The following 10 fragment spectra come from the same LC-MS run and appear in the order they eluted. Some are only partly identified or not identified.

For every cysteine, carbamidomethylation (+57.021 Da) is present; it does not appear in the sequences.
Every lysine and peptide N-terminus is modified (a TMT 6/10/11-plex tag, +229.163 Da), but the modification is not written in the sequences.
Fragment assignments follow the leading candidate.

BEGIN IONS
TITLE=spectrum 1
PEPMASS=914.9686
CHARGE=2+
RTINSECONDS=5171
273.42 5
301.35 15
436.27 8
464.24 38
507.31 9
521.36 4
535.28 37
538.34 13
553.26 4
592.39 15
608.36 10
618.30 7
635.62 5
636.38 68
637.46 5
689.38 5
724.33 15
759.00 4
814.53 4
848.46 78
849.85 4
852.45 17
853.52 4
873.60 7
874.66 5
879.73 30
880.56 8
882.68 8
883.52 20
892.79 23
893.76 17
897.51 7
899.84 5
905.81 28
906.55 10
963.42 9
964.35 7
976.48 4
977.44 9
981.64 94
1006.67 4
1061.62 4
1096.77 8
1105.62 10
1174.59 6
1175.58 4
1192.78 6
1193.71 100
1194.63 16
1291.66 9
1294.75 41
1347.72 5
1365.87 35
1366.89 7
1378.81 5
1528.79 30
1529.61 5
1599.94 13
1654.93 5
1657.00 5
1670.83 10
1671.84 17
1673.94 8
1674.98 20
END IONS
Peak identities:
273.42: a1+
301.35: b1+
436.27: a2+
464.24: b2+
507.31: a3+
521.36: y4-NH3+
535.28: b3+
538.34: y4+
608.36: a4+
618.30: b4-H2O+
636.38: b4+
724.33: y6+
848.46: b6+
852.45: y7+
853.52: y7+ M+1
905.81: precursor-H2O++
963.42: y8-H2O+
977.44: b7+
981.64: y8+
1096.77: y9+
1105.62: b8+
1174.59: b9-H2O+
1192.78: b9+
1193.71: y10+
1194.63: y10+ M+1
1291.66: b10+
1294.75: y11+
1347.72: y12-H2O+
1365.87: y12+
1366.89: y12+ M+1
1378.81: b11+
1528.79: y13+
1529.61: y13+ M+1
1654.93: b13+
Suggested sequence: AYATPDQ(+0.98)QSVSIYR
Est. probability: 0.80
Alternative assignments: AYATPDQQ(+0.98)SVSIYR - 0.15
Neutral mass: 1827.923 Da

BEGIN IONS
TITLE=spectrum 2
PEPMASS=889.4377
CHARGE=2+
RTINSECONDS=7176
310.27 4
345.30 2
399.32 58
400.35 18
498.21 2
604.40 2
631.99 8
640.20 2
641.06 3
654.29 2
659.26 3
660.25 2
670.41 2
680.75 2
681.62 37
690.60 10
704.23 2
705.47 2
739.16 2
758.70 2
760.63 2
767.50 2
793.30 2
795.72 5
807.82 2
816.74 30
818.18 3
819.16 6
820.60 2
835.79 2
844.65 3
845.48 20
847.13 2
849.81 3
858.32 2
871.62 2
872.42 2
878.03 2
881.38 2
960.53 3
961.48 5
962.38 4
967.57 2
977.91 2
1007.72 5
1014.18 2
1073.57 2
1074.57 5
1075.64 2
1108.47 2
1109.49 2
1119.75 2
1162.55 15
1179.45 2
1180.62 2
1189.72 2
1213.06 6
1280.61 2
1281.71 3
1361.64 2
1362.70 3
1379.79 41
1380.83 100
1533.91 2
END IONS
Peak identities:
345.30: b1+
399.32: y4+
400.35: y4+ M+1
690.60: b4+
960.53: b7-NH3+
1108.47: b8+
1109.49: b8+ M+1
1162.55: b9-NH3+
1179.45: b9+
1362.70: b11-NH3+
1379.79: b11+
Suggested sequence: N(+0.98)QCGEASMATVPIVA
Est. probability: 0.55
Alternative assignments: NQ(+0.98)CGEASMATVPIVA - 0.20
Neutral mass: 1776.861 Da

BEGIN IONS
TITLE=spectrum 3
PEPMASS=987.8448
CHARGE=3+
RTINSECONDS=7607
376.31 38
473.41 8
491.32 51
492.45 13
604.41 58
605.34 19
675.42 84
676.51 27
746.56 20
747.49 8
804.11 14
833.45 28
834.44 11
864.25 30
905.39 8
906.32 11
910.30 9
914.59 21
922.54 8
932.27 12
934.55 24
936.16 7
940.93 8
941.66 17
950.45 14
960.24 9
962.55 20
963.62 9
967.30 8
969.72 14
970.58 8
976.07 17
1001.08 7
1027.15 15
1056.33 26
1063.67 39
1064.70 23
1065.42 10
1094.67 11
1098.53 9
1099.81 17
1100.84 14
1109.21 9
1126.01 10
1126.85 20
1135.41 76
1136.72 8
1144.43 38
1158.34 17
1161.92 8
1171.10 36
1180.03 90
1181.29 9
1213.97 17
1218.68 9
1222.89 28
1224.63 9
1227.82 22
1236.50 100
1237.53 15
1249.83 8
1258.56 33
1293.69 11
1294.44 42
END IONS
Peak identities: none made
Suggested sequence: no peptide assigned
Neutral mass: 2960.513 Da

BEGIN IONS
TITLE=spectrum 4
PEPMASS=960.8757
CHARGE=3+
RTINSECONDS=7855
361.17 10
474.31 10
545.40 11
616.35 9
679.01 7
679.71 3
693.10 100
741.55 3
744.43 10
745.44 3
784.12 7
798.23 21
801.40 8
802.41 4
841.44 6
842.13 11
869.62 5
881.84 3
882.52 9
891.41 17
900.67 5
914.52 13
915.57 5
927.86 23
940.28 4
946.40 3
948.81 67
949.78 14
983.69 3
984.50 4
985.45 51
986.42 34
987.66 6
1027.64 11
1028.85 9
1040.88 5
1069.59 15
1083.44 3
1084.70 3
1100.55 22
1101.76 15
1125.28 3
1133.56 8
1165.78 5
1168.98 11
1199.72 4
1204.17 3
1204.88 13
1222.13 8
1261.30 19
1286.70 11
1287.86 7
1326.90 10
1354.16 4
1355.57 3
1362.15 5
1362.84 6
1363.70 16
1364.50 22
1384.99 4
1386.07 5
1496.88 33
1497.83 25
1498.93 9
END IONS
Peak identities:
361.17: b1+
474.31: b2+
545.40: b3+
616.35: b4+
693.10: b9++
741.55: b10++
744.43: b5+
745.44: b5+ M+1
798.23: b11++
801.40: b6+
802.41: b6+ M+1
891.41: b13++
914.52: b7+
915.57: b7+ M+1
927.86: y14++
948.81: b14++
985.45: y8+
986.42: y8+ M+1
1027.64: b8+
1040.88: y16++
1069.59: y17++
1083.44: y9-NH3+
1100.55: y9+
1133.56: y18++
1168.98: y19++
1199.72: y10+
1204.17: y20++
1222.13: b19++
1286.70: y11+
1287.86: y11+ M+1
1384.99: b9+
1496.88: y13+
1497.83: y13+ M+1
Suggested sequence: MLAAQGLIKPISVN(+0.98)SSQMIYTR
Est. probability: 0.85
Alternative assignments: MLAAQGLIKPISVNSSQ(+0.98)MIYTR - 0.10
Bonds covered: 15 of 21 | Neutral mass: 2879.605 Da | Residues the ladder does not order: S15-I19, Y20-R22

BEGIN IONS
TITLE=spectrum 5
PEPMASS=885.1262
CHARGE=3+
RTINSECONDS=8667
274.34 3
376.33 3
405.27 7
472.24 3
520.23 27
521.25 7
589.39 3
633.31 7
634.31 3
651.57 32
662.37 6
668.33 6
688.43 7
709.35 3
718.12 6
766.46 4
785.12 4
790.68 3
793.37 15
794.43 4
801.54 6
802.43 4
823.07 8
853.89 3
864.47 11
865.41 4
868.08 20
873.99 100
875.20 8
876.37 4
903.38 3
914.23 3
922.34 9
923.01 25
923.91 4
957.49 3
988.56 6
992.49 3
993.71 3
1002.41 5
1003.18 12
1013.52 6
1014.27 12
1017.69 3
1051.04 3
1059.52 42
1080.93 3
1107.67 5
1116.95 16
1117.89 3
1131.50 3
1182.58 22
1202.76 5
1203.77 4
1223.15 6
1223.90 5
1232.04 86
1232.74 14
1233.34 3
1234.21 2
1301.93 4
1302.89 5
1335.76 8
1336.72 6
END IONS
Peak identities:
274.34: y2+
589.39: b3+
651.57: b10++
688.43: b4+
766.46: b12++
801.54: b5+
923.01: b15++
1003.18: b16++
1017.69: b7+
1059.52: b17++
1116.95: b18++
1202.76: b9+
1203.77: b9+ M+1
1301.93: b10+
Suggested sequence: IVFVLTDGQVDN(+0.98)NQACIDM(+15.99)VR
Est. probability: 0.35
Alternative assignments: IVFVLTDGQ(+0.98)VDNNQACIDM(+15.99)VR - 0.10; IVFVLTDGQVDNNQ(+0.98)ACIDM(+15.99)VR - 0.10; IVFVLTDGQVDNN(+0.98)QACIDM(+15.99)VR - 0.05
Neutral mass: 2652.357 Da

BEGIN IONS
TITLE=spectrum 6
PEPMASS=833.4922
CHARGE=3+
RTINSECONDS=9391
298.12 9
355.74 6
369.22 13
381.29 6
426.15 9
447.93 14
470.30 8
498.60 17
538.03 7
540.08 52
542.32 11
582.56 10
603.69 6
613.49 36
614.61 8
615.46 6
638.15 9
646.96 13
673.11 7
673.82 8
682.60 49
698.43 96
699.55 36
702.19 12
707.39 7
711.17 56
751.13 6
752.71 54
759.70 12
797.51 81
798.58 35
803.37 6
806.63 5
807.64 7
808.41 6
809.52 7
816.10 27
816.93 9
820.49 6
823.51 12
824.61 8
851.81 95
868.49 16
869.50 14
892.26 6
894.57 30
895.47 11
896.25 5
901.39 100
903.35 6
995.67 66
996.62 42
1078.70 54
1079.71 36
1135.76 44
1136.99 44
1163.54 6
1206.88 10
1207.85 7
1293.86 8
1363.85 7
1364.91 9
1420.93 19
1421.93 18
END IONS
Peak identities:
355.74: b6++
447.93: b8++
470.30: y4-H2O+
498.60: b9++
540.08: y10++
542.32: b4+
582.56: b11++
613.49: b5+
614.61: b5+ M+1
638.15: b12-H2O++
646.96: b12++
682.60: b13++
698.43: y6+
699.55: y6+ M+1
702.19: b14-H2O++
711.17: b14++
752.71: y15++
759.70: b15++
797.51: y7+
798.58: y7+ M+1
816.10: b16++
823.51: b7+
824.61: b7+ M+1
851.81: b17++
868.49: y8+
892.26: b18-H2O++
894.57: b8+
895.47: b8+ M+1
901.39: b18++
995.67: b9+
996.62: b9+ M+1
1078.70: y10+
1079.71: y10+ M+1
1135.76: y11+
1206.88: y12+
1207.85: y12+ M+1
1363.85: b13+
1420.93: b14+
1421.93: b14+ M+1
Suggested sequence: GAALAPLATPAEAGPLAVPLELAR
Est. probability: 0.99
Bonds covered: 14 of 23 | Neutral mass: 2497.455 Da | Termini: one end was not made by the enzyme | Residues the ladder does not order: G1-L4, P10-A11, P19-R24

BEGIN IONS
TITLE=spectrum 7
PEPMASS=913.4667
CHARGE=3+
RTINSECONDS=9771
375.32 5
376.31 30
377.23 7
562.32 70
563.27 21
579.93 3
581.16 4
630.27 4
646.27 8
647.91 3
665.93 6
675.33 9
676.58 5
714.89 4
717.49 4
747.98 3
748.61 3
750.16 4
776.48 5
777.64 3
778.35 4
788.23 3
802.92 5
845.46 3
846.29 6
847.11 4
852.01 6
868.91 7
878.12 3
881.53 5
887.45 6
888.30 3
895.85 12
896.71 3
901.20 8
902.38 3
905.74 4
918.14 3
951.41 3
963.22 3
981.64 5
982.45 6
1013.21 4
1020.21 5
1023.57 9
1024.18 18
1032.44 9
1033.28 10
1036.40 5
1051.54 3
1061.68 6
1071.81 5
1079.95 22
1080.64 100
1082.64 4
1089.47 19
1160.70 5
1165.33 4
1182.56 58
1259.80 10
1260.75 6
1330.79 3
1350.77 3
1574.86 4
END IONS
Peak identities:
376.31: y1+
377.23: y1+ M+1
562.32: y2+
563.27: y2+ M+1
665.93: b11++
675.33: y3+
776.48: y4+
777.64: y4+ M+1
845.46: b6+
852.01: b14++
887.45: y5-H2O+
888.30: y5-H2O+ M+1
1023.57: b17-H2O++
1032.44: b17++
1079.95: b18-H2O++
1089.47: b18++
1160.70: b9+
1182.56: b19++
1259.80: b10+
1260.75: b10+ M+1
1330.79: b11+
1574.86: b13+
Suggested sequence: ACLASLGQ(+0.98)EVADEQMETLWK
Est. probability: 0.80
Neutral mass: 2737.378 Da

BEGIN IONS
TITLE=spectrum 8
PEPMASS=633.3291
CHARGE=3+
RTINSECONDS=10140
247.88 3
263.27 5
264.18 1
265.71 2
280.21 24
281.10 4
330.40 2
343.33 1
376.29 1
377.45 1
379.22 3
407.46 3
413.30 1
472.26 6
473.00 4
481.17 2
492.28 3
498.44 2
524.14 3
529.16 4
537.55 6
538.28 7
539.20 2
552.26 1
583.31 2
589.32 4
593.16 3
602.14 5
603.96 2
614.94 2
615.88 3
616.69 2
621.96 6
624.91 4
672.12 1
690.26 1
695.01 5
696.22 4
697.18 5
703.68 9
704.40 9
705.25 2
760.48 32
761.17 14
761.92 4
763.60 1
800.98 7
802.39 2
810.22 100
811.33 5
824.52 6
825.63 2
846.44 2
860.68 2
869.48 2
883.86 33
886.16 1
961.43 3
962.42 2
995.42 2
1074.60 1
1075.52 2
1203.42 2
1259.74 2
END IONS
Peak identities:
280.21: y2+
379.22: y3+
472.26: b7-H2O++
481.17: b7++
492.28: y4+
703.68: b11++
760.48: b12++
800.98: b13-H2O++
810.22: b13++
824.52: y7+
825.63: y7+ M+1
883.86: b14++
961.43: b7+
Suggested sequence: LADNCTGLQGFLVFN
Est. probability: 0.90
Bonds covered: 6 of 14 | Neutral mass: 1896.965 Da | Termini: one end was not made by the enzyme | Residues the ladder does not order: L1-G7, Q9-F11

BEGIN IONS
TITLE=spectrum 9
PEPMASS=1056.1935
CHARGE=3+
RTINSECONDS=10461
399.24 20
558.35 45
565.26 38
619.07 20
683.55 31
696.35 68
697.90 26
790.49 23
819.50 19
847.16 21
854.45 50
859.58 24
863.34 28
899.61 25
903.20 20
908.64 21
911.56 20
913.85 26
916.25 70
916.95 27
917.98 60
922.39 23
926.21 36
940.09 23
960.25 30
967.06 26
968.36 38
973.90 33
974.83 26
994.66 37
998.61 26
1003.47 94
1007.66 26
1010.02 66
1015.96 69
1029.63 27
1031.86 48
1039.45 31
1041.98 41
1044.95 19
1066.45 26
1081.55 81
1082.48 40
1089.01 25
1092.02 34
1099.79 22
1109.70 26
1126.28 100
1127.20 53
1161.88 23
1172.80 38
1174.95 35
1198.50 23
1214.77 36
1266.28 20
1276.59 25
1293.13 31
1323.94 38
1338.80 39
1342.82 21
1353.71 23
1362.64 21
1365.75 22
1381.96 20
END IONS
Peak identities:
558.35: b4+
565.26: y4+
696.35: y5+
854.45: b7+
916.25: y7+
1015.96: y18++
1126.28: b20++
1365.75: b11+
Suggested sequence: TGGIPAQPWDIVGAMTQGQIGYMFQN(+0.98)R
Est. probability: 0.55
Alternative assignments: TGGIPAQPWDIVGAMTQGQIGYMFQ(+0.98)NR - 0.35
Neutral mass: 3165.559 Da

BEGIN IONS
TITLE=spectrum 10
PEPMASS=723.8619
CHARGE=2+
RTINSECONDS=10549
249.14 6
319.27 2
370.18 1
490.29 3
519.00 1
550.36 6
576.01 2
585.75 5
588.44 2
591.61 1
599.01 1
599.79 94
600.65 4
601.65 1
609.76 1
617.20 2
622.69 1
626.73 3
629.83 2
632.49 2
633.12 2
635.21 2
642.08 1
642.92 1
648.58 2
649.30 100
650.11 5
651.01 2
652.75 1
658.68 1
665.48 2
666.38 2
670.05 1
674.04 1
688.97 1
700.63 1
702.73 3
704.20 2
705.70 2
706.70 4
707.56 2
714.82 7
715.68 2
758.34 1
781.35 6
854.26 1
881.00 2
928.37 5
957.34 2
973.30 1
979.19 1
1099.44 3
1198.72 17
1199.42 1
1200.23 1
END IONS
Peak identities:
249.14: y2+
490.29: b2+
649.30: y6-NH3+
650.11: y6-NH3+ M+1
666.38: y6+
714.82: precursor-H2O++
781.35: b4+
928.37: b5+
957.34: y8+
1099.44: b7+
1198.72: b8+
Suggested sequence: FICMFGNVVM
Est. probability: 0.99
Bonds covered: 5 of 9 | Neutral mass: 1445.709 Da | Termini: one end was not made by the enzyme | Residues the ladder does not order: F1-I2, C3-M4, G6-N7, V9-M10

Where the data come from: The sample was sourced from Paratrimastix pyriformis. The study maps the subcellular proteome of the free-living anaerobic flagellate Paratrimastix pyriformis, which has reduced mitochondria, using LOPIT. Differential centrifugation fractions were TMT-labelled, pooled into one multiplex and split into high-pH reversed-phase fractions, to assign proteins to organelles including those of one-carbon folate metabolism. Conditions of this sample: material: cells; tmt channels: differential centrifugation subcellular fractions (LOPIT). Digestion protease: trypsin. Mass spectrometer: Orbitrap Fusion. Fragmentation method: CID. Fragment tolerance: 0.5 m/z.